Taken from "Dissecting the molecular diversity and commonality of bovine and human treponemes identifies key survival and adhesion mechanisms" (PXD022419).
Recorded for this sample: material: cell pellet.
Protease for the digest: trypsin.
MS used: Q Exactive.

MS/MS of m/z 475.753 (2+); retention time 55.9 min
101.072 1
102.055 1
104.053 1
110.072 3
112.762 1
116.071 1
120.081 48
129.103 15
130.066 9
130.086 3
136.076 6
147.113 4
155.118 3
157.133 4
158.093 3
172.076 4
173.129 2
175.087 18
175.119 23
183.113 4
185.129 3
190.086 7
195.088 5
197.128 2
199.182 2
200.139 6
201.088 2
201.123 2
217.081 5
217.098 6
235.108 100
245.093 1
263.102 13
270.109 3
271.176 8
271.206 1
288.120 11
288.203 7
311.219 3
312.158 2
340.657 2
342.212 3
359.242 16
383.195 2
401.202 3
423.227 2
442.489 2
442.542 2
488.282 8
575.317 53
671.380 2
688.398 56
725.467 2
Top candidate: DFLSEAIR (confident)
Mods: none | Molecular formula: C42H67N11O14 | Theoretical neutral mass: 949.4869 Da | Explained intensity: 77% | Backbone bonds with an ion: 6 of 7 | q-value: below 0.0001
Marked peaks:
immonium E	102.055
immonium F	120.081
int. AI-CO	157.133
y1-NH3	158.093
int. LS-CO	173.129
y1	175.119
int. LS-H2O	183.113
int. AI	185.129
int. EA	201.088
int. LS	201.123
int. SE	217.081
a2	235.108
b2-H2O	245.093
b2	263.102
int. SEA-H2O	270.109
y2-NH3	271.176
int. SEA	288.120
y2	288.203
y3-NH3	342.212
y3	359.242
int. LSEA	401.202
y4	488.282
y5	575.317
y6-NH3	671.380
y6	688.398